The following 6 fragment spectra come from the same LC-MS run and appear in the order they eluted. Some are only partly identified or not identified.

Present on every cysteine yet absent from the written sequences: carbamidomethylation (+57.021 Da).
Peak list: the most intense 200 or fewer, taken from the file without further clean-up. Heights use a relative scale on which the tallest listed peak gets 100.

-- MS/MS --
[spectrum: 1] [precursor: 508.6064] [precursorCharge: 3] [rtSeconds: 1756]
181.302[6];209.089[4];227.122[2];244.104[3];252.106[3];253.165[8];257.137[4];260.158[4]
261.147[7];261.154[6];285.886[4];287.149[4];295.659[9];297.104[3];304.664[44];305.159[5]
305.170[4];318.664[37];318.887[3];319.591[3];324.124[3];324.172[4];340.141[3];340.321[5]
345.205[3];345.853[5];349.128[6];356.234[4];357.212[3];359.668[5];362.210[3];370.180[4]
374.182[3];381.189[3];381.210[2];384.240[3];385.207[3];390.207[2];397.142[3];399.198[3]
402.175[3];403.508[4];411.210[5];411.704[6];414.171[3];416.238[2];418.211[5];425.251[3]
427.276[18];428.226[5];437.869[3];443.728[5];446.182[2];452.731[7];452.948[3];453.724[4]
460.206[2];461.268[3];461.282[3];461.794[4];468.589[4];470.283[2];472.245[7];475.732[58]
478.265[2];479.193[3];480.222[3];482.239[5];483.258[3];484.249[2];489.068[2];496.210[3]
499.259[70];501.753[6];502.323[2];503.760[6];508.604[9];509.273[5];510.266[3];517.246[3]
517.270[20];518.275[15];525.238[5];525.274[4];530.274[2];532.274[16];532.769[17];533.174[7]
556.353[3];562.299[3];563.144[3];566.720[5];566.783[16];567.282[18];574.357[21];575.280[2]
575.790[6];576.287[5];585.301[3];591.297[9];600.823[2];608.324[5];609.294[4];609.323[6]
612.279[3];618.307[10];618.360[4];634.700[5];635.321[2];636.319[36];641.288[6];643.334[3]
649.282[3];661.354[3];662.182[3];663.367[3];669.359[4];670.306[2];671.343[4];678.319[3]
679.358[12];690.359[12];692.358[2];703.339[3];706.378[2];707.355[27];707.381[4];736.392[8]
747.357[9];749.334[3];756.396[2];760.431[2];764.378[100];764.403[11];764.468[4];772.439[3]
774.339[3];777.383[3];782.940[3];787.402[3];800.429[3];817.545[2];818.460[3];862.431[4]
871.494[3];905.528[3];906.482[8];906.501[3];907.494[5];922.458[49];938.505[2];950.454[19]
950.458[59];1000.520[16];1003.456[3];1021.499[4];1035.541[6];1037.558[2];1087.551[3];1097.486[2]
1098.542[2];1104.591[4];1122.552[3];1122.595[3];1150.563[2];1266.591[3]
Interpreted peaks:
| m/z | ion |
|---|---|
| 764.378 | b7 |
| 499.259 | b4 |
| 950.458 | b8 |
| 475.732 | b8²⁺ |
| 922.458 | a8 |
| 318.664 | b5²⁺ |
| 636.319 | b5 |
| 707.355 | b6 |
| 574.357 | y5 |
| 567.282 | b10-NH3²⁺ |
| 532.274 | b9²⁺ |
| 566.783 | b10-H2O²⁺ |
| 679.358 | a6 |
| 618.307 | b5-H2O |
| 508.604 | p³⁺ |
| 747.357 | b7-NH3 |
| 253.165 | b2-NH3 |
| 575.790 | b10²⁺ |
| 261.154 | y2 |
| 428.226 | int. AGWL |
| 576.287 | b10²⁺+i |
| 482.239 | b4-NH3 |
| 608.324 | a5 |
| 461.268 | y4 |
| 357.212 | y3-NH3 |
| 800.429 | y7-NH3 |
| 374.182 | b7-NH3²⁺ |
| 760.431 | y6 |
| 1150.563 | b10 |
Putative IDs: {"IRNDHAGWLSINK": "99%"}
Probably mixed in: HTEQLKPFGDVPR, charge 3, m/z 508.61; its peaks: b4 496.210, b5 609.294, y6 690.359, y7 787.402

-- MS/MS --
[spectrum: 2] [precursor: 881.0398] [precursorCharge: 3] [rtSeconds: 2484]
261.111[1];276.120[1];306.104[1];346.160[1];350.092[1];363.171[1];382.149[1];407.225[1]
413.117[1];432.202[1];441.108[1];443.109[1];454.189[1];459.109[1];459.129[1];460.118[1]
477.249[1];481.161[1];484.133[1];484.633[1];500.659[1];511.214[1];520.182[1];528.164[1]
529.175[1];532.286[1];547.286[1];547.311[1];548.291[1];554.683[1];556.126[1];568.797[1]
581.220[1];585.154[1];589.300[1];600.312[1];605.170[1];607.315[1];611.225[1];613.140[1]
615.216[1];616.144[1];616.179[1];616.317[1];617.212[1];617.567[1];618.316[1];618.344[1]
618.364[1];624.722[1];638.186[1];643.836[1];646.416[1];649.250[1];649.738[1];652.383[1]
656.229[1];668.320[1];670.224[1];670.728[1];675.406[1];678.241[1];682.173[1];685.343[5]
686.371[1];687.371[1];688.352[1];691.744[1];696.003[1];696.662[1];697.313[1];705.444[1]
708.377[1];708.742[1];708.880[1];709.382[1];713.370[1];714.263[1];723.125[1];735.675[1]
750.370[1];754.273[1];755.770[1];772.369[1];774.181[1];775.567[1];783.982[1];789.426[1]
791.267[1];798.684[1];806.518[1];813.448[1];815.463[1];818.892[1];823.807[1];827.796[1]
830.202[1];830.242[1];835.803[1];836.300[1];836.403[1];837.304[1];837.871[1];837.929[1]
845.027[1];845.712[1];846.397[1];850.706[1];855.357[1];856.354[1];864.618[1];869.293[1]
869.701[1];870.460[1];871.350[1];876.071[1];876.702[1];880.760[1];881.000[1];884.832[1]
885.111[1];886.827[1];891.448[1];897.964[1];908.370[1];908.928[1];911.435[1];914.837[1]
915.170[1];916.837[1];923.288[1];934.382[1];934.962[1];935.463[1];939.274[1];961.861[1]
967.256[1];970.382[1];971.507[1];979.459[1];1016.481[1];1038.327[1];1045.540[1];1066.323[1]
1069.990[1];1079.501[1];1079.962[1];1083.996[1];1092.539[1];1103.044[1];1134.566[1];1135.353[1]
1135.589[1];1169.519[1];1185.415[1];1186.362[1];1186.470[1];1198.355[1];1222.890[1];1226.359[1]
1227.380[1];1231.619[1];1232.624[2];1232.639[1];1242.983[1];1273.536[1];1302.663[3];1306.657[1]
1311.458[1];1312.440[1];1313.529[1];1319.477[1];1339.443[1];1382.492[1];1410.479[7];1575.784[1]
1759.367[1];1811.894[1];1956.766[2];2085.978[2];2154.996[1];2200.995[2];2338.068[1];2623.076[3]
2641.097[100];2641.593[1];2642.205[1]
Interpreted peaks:
| m/z | ion |
|---|---|
| 2641.097 | p |
| 1410.479 | b12 |
| 1302.663 | y12 |
| 1226.359 | b10 |
| 616.317 | y11²⁺ |
| 1231.619 | y11 |
| 1339.443 | b11 |
| 708.377 | y13²⁺ |
| 607.315 | y11-H2O²⁺ |
| 1311.458 | a11 |
| 708.880 | y13²⁺+i |
Putative IDs: {"CDLTGDCCEDLASALCTNHSTLK": "60%"}

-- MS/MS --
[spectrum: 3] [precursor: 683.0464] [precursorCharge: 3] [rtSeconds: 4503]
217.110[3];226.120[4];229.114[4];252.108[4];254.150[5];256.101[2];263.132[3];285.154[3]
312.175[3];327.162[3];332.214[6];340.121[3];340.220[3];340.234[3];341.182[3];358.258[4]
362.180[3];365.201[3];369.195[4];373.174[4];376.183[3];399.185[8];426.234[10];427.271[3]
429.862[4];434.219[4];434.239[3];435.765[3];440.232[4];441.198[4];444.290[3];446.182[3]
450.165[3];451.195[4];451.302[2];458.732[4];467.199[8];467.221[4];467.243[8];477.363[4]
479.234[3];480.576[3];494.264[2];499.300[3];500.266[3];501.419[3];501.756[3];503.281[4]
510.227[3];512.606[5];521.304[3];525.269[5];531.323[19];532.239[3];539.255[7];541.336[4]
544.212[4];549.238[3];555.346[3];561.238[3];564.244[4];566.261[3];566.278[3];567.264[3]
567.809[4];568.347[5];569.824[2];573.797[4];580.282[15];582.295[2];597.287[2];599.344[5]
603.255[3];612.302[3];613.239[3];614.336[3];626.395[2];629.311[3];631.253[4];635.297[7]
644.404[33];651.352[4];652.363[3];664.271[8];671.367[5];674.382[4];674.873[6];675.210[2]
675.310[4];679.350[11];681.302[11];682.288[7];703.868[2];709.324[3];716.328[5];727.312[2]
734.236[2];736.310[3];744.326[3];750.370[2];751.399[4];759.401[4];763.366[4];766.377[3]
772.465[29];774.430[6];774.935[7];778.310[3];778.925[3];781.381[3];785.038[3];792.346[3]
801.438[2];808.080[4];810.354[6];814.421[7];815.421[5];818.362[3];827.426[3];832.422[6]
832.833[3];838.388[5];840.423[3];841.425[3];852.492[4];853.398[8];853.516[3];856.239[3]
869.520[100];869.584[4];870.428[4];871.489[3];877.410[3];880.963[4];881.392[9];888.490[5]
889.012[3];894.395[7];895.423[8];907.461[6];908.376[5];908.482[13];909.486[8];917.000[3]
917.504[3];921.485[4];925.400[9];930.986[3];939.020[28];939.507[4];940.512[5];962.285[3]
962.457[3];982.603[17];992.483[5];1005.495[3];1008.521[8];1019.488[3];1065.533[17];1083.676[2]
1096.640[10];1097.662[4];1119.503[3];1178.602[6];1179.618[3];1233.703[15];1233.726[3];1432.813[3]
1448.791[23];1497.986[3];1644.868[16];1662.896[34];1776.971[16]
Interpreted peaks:
| m/z | ion |
|---|---|
| 869.520 | y8 |
| 1662.896 | y15 |
| 644.404 | y6 |
| 772.465 | y7 |
| 939.020 | y17²⁺ |
| 1448.791 | y13 |
| 531.323 | y5 |
| 1065.533 | b10 |
| 982.603 | y9 |
| 1644.868 | y15-H2O |
| 1233.703 | y11 |
| 908.482 | b17²⁺ |
| 1096.640 | y10 |
| 426.234 | int. PQLS |
| 467.199 | int. TNHN |
| 467.243 | b9-H2O²⁺ |
| 814.421 | b8 |
| 774.935 | y14²⁺+i |
| 774.430 | y14²⁺ |
| 1178.602 | b11 |
| 815.421 | b8+i |
| 888.490 | y16²⁺ |
| 599.344 | b6 |
| 254.150 | b3-H2O |
| 252.108 | int. NH |
| 674.382 | y12²⁺ |
| 852.492 | y8-NH3 |
| 226.120 | int. PQ |
| 500.266 | b5 |
| 444.290 | y4 |
| 427.271 | y4-NH3 |
| 479.234 | int. NHNI |
| 626.395 | y6-H2O |
Putative IDs: {"GITLDVTNHNIPQLSLVGR": "99%"}

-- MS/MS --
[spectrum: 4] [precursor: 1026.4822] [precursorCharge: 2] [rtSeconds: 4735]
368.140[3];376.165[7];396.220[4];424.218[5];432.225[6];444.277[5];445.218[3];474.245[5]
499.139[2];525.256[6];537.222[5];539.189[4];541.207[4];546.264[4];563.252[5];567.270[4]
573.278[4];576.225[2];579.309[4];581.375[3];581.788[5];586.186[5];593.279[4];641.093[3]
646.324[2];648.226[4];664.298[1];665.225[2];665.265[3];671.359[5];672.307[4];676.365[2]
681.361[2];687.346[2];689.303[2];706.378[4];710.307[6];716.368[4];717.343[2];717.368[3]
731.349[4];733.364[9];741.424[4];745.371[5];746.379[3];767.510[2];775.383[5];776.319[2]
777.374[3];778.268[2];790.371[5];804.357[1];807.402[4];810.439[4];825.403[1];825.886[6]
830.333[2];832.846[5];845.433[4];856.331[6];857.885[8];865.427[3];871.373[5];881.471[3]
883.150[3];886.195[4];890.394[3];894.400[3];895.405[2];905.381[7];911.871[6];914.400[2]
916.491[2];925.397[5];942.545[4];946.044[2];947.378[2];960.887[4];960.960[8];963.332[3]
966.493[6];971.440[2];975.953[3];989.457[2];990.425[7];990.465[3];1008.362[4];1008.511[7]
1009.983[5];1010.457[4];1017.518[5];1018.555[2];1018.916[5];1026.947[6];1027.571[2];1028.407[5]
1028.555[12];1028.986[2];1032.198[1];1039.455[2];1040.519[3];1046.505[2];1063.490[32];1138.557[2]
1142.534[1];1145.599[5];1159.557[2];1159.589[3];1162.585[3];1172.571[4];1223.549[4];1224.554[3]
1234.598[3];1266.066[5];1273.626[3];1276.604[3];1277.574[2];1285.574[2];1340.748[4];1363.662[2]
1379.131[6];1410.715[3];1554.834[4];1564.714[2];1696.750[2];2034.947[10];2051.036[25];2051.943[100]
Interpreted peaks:
| m/z | ion |
|---|---|
| 2051.943 | p |
| 1063.490 | y9 |
| 733.364 | y6 |
| 960.960 | y17²⁺ |
| 581.788 | y10²⁺ |
| 563.252 | y4 |
| 790.371 | y14²⁺ |
| 573.278 | y10-NH3²⁺ |
| 1159.589 | b11 |
| 1162.585 | y10 |
| 890.394 | b8 |
| 989.457 | b9 |
| 971.440 | b9-H2O |
| 1363.662 | y12 |
| 1142.534 | b11-NH3 |
Putative IDs: {"MIIDESNSVGLCGLSWDR": "90%"}

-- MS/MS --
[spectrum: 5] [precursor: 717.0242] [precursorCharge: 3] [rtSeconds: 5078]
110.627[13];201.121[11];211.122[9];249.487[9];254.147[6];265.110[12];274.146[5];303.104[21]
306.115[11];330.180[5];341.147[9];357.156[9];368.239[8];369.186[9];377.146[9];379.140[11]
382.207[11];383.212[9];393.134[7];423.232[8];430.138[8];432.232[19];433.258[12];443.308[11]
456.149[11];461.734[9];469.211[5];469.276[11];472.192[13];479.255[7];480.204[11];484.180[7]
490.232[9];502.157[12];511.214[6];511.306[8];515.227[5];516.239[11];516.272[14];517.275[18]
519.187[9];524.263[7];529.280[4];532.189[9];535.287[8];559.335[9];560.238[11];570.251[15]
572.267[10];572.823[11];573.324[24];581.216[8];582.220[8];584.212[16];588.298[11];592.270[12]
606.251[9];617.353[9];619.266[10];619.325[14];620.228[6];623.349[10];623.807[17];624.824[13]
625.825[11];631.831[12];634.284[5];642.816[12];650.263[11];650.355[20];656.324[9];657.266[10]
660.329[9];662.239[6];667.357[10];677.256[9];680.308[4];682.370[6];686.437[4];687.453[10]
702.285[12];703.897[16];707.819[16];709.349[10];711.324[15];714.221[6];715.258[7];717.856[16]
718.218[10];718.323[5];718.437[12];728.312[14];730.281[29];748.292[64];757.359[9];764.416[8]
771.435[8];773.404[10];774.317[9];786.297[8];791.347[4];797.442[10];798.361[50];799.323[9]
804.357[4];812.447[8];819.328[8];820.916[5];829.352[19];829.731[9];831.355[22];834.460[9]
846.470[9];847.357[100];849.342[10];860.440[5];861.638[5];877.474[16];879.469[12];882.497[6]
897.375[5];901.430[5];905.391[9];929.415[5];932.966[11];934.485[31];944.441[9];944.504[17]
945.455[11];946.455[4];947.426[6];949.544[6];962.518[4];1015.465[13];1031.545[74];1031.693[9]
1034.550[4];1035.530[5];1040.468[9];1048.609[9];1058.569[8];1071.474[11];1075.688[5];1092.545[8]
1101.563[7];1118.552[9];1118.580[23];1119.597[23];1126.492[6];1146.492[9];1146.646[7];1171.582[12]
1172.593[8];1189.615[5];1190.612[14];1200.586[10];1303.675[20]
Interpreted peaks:
| m/z | ion |
|---|---|
| 847.357 | b8 |
| 1031.545 | y9 |
| 748.292 | b7 |
| 934.485 | y8 |
| 730.281 | b7-H2O |
| 1118.580 | y10 |
| 432.232 | y3 |
| 829.352 | b8-H2O |
| 944.504 | y18²⁺ |
| 877.474 | y7 |
| 516.272 | y9²⁺ |
| 1171.582 | y11-H2O |
| 382.207 | int. PGNL |
| 519.187 | int. CETQ |
| 677.256 | b6 |
| 1172.593 | y11-H2O+i |
| 1101.563 | y10-NH3 |
| 620.228 | b5 |
| 1189.615 | y11 |
| 820.916 | y16-NH3²⁺ |
| 860.440 | y7-NH3 |
| 529.280 | int. PGNLF |
Putative IDs: {"TCETQGAVLASPGNLFAAWR": "90%"}

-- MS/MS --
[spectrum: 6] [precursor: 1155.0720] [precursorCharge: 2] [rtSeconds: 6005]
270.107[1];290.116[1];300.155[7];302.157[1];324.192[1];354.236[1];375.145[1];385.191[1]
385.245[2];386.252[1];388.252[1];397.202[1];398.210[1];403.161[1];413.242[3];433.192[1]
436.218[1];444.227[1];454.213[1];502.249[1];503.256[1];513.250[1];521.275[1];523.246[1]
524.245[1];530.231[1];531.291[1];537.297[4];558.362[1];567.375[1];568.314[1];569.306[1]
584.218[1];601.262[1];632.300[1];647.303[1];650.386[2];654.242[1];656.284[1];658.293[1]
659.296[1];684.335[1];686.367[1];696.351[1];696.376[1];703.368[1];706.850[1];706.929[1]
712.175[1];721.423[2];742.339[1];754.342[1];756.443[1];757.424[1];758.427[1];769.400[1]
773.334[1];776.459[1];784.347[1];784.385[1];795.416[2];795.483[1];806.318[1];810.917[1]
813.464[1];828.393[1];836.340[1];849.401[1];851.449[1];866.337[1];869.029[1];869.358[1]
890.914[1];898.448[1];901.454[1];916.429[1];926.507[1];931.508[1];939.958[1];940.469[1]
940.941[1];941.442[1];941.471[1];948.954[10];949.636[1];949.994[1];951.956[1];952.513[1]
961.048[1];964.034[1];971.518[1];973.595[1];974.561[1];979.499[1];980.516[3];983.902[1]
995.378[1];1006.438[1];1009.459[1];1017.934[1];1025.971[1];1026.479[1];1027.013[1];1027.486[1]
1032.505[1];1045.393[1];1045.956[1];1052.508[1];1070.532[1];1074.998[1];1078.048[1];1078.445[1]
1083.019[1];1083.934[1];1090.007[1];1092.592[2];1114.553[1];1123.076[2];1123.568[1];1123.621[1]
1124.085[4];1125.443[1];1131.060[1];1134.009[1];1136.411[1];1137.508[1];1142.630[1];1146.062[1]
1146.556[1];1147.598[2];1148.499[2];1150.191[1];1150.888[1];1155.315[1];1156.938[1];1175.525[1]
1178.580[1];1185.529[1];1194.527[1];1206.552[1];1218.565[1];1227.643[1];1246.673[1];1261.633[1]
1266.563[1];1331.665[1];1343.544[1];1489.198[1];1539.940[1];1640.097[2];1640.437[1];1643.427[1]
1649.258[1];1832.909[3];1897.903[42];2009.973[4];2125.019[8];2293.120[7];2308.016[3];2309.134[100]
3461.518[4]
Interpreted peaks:
| m/z | ion |
|---|---|
| 2309.134 | p |
| 948.954 | y16²⁺ |
| 2125.019 | y18 |
| 300.155 | b3 |
| 537.297 | y4 |
| 2009.973 | y17 |
| 1832.909 | y16-CH4SO |
| 413.242 | b4 |
| 650.386 | y5 |
| 721.423 | y6 |
| 795.416 | b8 |
| 385.245 | a4 |
| 1092.592 | y9 |
| 1123.076 | p-CH4SO²⁺ |
| 684.335 | y11²⁺ |
| 1123.568 | p-CH4SO²⁺+i |
| 1070.532 | b10 |
| 1146.062 | p-H2O²⁺ |
| 1052.508 | b10-H2O |
| 939.958 | y16-H2O²⁺ |
| 696.351 | b7 |
| 979.499 | y8 |
| 1146.556 | p-H2O²⁺+i |
Putative IDs: {"AIDIPGEVM[+15.9949]QM[+15.9949]LEEAINYLK": "90%"}

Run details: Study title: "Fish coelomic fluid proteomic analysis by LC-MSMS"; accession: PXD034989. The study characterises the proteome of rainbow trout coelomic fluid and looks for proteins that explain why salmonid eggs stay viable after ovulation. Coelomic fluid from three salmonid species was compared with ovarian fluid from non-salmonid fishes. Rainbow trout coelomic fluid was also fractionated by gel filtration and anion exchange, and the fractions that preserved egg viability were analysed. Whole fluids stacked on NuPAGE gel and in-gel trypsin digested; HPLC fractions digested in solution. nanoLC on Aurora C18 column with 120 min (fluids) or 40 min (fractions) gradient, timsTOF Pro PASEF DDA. The digest was prepared with trypsin. Mass spectrometer used: timsTOF Pro.